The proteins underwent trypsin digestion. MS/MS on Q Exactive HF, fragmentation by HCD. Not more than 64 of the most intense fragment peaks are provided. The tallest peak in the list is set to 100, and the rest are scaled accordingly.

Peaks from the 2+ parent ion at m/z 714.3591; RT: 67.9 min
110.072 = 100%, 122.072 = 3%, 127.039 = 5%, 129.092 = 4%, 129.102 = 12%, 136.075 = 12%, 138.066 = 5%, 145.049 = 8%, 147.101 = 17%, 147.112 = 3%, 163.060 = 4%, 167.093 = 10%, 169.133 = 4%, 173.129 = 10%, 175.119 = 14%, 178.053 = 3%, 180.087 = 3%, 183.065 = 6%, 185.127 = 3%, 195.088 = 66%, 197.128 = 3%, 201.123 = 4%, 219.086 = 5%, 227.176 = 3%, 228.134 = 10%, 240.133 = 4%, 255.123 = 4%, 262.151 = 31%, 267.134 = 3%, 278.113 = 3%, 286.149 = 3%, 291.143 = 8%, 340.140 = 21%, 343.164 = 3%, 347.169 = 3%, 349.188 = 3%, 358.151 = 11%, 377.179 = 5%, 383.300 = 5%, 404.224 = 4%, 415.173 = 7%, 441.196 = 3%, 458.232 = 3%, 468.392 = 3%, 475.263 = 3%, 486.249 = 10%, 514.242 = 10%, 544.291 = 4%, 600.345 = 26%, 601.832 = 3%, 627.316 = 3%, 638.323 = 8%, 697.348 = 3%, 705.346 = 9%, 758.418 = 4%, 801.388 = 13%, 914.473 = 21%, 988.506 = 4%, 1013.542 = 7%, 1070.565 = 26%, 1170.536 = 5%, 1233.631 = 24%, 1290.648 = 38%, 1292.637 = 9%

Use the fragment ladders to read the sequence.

Neutral precursor mass: 1426.704 Da, from m/z 714.3591 at charge 2+.

y ions in order from the C-terminus, measured from water plus a proton (19.018):
y1 175.119: +156.101 = R
y? 404.224: +229.105 = a gap consistent with Q + T
y? 475.263: +71.039 = A
y? 638.323: +163.060 = Y
y? 801.388: +163.065 = Y
y? 914.473: +113.085 = L/I
y? 1013.542: +99.069 = V
y? 1070.565: +57.023 = G
y? 1233.631: +163.066 = Y
y? 1290.648: +57.017 = G
From the end of the y ladder to the whole peptide (MH+): 137.06 = H

With a proton (1.007) as the starting point, the b ladder from the N-terminus reads:
b2 195.088: +194.081 = a gap consistent with G + H
b3 358.151: +163.063 = Y
b4 415.173: +57.022 = G
b5 514.242: +99.069 = V

That gives HGYGVLYYA[229.105 Da]R; these steps do not settle the rest. Read L as L or I.

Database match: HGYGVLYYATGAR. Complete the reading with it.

TGA accounts for the 229.105 gap (calc. 229.106).
The peptide's calculated mass is 1426.699 Da.

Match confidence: secure, 99%
Labelled peaks: [(110.07, "imm H"), (136.08, "imm Y"), (167.09, "a2"), (175.12, "y1"), (195.09, "b2"), (278.11, "internal GYG"), (286.15, "y3-NH3"), (340.14, "b3-H2O"), (358.15, "b3"), (404.22, "y4"), (415.17, "b4"), (458.23, "y5-NH3"), (475.26, "y5"), (486.25, "a5"), (514.24, "b5"), (638.32, "y6"), (705.35, "precursor-H2O 2+"), (801.39, "y7"), (914.47, "y8"), (1013.54, "y9"), (1070.57, "y10"), (1233.63, "y11"), (1290.65, "y12")]